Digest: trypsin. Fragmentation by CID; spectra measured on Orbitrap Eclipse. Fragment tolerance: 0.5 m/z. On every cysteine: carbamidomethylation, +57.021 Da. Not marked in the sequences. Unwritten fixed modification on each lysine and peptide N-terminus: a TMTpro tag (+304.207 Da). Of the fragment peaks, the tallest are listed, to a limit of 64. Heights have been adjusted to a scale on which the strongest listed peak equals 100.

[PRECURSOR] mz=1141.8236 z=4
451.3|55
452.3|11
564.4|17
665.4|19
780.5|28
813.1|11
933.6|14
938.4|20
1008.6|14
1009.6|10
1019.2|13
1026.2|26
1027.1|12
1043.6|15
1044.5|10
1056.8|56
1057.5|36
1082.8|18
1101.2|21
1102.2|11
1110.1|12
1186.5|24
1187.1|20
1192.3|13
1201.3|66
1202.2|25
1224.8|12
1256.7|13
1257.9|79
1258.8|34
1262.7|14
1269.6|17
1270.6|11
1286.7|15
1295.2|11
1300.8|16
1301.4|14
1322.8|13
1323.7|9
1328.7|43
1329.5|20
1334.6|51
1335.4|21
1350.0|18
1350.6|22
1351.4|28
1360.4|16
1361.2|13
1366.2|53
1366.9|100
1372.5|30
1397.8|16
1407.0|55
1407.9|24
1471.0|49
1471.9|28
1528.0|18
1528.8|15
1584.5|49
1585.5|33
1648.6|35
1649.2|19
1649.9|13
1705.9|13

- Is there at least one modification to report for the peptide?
  Yes, it is modified: oxidation on M25.

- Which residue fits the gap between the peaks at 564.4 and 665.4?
  The gap amounts to 101.0; the matching residue is threonine (T) at residue mass 101.0.

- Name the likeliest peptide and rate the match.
  MVDEDQEEEEDKDSILGQIQNLQNM(+15.99)DLDTIK (prob. 99%)

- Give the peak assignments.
  y(1) at 451.3, y(1) iso1 at 452.3, y(2) at 564.4, y(3) at 665.4, y(4) at 780.5, y(11)++ at 813.1, y(13)++ at 933.6, y(6) at 1008.6, y(6) iso1 at 1009.6, y(15)++ at 1026.2, b(12)++ at 1043.6, y(16)++ at 1082.8, b(13)++ at 1101.2, b(15)++ at 1201.3, b(16)++ at 1257.9, y(27)+++ or b(8)-H2O at 1262.7, y(8) at 1269.6, y(8) iso1 at 1270.6, b(18)++ at 1350.6, y(9) or b(19)-H2O++ at 1397.8, b(19)++ at 1407.0, b(20)++ at 1471.0, b(21)++ at 1528.0, b(22)++ at 1584.5, b(23)++ at 1648.6